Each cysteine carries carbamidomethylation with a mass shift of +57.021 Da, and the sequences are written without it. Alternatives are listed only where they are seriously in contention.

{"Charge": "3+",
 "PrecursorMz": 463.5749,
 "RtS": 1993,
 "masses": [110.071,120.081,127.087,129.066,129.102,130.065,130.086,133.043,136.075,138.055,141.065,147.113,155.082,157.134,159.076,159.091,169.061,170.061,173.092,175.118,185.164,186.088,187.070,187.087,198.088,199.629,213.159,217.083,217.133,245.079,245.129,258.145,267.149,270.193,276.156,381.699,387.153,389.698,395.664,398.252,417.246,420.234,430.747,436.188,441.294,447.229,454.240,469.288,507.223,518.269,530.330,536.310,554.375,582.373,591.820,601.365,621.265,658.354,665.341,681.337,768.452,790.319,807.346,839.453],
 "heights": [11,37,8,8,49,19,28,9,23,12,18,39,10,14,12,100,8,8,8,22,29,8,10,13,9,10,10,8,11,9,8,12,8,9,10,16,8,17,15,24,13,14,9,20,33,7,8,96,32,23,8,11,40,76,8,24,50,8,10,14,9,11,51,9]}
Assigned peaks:
- y1, 147.113
- y2, 276.156
- y3, 436.188
- y4, 507.223
- y5, 621.265
- y6, 807.346
- b2, 270.193
- b3, 398.252
- b3²⁺, 199.629
- b4, 469.288
- b5, 582.373
- b6, 768.452
- y1-H2O, 129.102
- y1-NH3, 130.086
- y2-H2O, 258.145
- y6-NH3, 790.319
- y6-NH3²⁺, 395.664
- b2-NH3²⁺, 127.087
- a4, 441.294
- a5, 554.375
- internal NA, 186.088
- C(cam) immonium, 133.043
- W immonium, 159.091
Assignment: RLQALWNACEK
Reliability: secure, 99%
Other possibilities: none
Elemental formula: C60H97N19O17S
Calculated mass: 1387.7031 Da
Precursor mass error: -0.1 ppm
Backbone bonds with an ion: 9 of 10
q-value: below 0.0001
Organism: Mus musculus
Stretches of unproven order: R1-L2

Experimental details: The study's record names Homo sapiens and Mus musculus. Sample conditions: strain: C57BL/6; material: cerebellum; genotype: wild type; extract: whole tissue lysate (8 M urea); method: Orbitrap Exploris 480. Peptides were generated by digestion with trypsin. Which fragmentation method? HCD.